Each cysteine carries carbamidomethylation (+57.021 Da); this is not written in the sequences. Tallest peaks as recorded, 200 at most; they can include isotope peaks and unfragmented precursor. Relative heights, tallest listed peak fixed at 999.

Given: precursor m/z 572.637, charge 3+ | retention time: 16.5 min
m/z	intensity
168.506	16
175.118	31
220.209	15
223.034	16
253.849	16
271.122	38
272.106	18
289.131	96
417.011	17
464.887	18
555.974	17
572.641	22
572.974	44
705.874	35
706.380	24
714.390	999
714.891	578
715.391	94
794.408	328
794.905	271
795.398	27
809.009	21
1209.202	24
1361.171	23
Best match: KCPAIREMVSQLQR (60%)
Observed mass: 1714.889 Da
Matched peaks: y12++ (714.390), y12++ iso1 (714.891), y13++ (794.408), y13++ iso1 (794.905), b2 (289.131), y12++ iso2 (715.391), precursor+++ iso1 (572.974), b2-H2O (271.122), y12-NH3++ (705.874), y1 (175.118), y12-NH3++ iso1 (706.380), precursor+++ (572.641), b2-NH3 (272.106)

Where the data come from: The protease used was trypsin. Spectra were recorded on Q Exactive using HCD fragmentation.